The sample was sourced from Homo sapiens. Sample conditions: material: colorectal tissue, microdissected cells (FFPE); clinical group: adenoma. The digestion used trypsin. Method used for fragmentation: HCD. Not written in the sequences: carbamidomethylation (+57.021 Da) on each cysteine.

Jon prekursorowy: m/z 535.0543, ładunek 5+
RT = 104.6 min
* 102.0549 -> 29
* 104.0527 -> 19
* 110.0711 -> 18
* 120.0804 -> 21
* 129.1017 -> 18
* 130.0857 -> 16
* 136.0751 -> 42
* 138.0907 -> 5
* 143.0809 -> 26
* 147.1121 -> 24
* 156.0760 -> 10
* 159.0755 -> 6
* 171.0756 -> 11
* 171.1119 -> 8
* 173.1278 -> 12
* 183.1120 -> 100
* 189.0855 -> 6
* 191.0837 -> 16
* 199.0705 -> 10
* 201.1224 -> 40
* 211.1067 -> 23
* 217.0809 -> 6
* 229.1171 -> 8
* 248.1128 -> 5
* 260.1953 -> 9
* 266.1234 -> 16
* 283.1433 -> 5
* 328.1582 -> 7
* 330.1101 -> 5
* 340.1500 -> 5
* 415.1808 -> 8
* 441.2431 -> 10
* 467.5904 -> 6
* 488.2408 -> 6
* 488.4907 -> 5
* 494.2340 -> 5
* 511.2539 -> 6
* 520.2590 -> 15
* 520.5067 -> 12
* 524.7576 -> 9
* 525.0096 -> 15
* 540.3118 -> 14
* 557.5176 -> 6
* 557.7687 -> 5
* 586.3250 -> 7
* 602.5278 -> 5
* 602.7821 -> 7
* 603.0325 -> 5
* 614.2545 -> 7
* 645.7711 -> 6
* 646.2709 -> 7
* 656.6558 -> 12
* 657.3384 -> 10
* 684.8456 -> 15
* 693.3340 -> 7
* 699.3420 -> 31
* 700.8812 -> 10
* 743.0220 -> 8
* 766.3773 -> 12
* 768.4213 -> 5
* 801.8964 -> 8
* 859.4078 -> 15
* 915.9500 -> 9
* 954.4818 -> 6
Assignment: EVESMGAHLN(deam)AYSTREHTAYYIK [0.99]
Mods: deamidation on N10
Formula: C117H175N31O39S
Mass error: -1.2 ppm
Matched intensity: 50%
Cleavages seen: 12 of 22
Protein: Cytochrome b-c1 complex subunit 1, mitochondrial (UQCRC1, P31930)
Protein's organism: Homo sapiens
Observed mass: 2670.235 Da
Residues the ladder does not order: E1-V2, E3-S4, G6-A7, S13-A19
Fragment matches: imm(Y) 136.0751; a2 201.1224; y18 3+ 699.3420; a1 102.0549; y1 147.1121; b2-H2O 211.1067; imm(M) 104.0527; y1-H2O 129.1017; imm(H) 110.0711; y1-NH3 130.0857; internal GAH 266.1234; y11 2+ 684.8456; y14 2+ 859.4078; y16 3+ 656.6558; y12 2+ 766.3773; internal ST-H2O 171.0756; internal ES-H2O 199.0705; y15 2+ 915.9500; y2 260.1953; b2 229.1171; y13 2+ 801.8964; y19 3+ 743.0220; y4 586.3250; internal ES 217.0809; y12 3+ 511.2539; internal ST 189.0855; b3-H2O 340.1500